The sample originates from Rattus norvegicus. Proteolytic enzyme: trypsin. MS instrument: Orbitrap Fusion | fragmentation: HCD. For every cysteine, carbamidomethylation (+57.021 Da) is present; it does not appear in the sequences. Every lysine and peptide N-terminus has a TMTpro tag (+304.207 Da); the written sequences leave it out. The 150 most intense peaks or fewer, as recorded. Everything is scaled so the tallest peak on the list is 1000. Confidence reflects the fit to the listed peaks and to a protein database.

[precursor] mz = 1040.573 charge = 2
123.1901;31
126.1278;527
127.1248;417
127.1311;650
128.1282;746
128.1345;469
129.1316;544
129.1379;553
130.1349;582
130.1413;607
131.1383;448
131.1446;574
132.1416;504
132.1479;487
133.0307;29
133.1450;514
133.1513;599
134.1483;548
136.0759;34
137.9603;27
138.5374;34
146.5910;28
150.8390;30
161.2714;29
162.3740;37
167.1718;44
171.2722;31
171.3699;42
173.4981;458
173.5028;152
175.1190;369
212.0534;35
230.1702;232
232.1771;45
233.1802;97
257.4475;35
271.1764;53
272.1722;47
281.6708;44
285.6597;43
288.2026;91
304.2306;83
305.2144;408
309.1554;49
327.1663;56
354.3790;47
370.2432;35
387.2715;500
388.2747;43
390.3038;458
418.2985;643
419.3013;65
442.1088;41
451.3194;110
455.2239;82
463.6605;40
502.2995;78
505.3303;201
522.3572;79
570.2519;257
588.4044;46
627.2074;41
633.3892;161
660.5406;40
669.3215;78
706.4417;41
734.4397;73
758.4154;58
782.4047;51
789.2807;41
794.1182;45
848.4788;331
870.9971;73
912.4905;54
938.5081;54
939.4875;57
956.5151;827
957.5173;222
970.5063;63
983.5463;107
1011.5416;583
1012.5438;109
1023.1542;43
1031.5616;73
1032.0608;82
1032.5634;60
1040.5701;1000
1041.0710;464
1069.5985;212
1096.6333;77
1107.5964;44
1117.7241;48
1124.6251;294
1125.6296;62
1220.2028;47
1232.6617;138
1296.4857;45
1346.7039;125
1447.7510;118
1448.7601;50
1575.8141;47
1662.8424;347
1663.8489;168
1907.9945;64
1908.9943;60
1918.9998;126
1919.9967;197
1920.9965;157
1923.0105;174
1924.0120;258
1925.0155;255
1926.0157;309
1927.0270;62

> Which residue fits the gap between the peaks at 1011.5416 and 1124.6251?
The spacing of 113.0835 matches leucine or isoleucine (L/I), whose residue mass is 113.0841.

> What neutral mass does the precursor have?
2079.131 Da, where the mass equals 2 times (m/z − 1.00728).

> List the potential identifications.
ISQTNYIPTQQDVLR - 99%

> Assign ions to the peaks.
* 126.1278 = tag reporter
* 127.1248 = tag reporter
* 127.1311 = tag reporter
* 128.1282 = tag reporter
* 128.1345 = tag reporter
* 129.1316 = tag reporter
* 129.1379 = tag reporter
* 130.1349 = tag reporter
* 130.1413 = tag reporter
* 131.1383 = tag reporter
* 131.1446 = tag reporter
* 132.1416 = tag reporter
* 132.1479 = tag reporter
* 133.1450 = tag reporter
* 133.1513 = tag reporter
* 134.1483 = tag reporter
* 136.0759 = imm. Y
* 175.1190 = y1
* 271.1764 = y2-NH3
* 288.2026 = y2
* 305.2144 = intact tag
* 309.1554 = internal PTQ-H2O
* 327.1663 = internal PTQ
* 370.2432 = y3-NH3
* 387.2715 = y3
* 388.2747 = y3 13C
* 390.3038 = a1
* 418.2985 = b1
* 419.3013 = b1 13C
* 455.2239 = internal PTQQ
* 502.2995 = y4
* 505.3303 = b2
* 570.2519 = internal PTQQD
* 633.3892 = b3
* 669.3215 = internal PTQQDV
* 706.4417 = a4
* 734.4397 = b4
* 758.4154 = y6
* 848.4788 = b5
* 938.5081 = y8-H2O
* 939.4875 = y8-NH3
* 956.5151 = y8
* 957.5173 = y8 13C
* 983.5463 = a6
* 1011.5416 = b6
* 1012.5438 = b6 13C
* 1031.5616 = precursor-H2O 2+
* 1032.0608 = precursor-H2O 2+ 13C
* 1032.5634 = precursor-H2O 2+ 13C2
* 1040.5701 = precursor 2+
* 1041.0710 = precursor 2+ 13C
* 1069.5985 = y9
* 1096.6333 = a7
* 1107.5964 = b7-NH3
* 1124.6251 = b7
* 1125.6296 = b7 13C
* 1232.6617 = y10
* 1346.7039 = y11
* 1447.7510 = y12
* 1448.7601 = y12 13C
* 1575.8141 = y13
* 1662.8424 = y14
* 1663.8489 = y14 13C

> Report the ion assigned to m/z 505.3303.
m/z 505.3303, ion b2, the first 2 residues (IS), charge 1+.

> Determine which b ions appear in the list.
b1, b2, b3, b4, b5, b6 and b7.

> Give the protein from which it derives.
Guanine nucleotide-binding protein G(i) subunit alpha-3 (Gnai3, P08753), residues 162 to 176.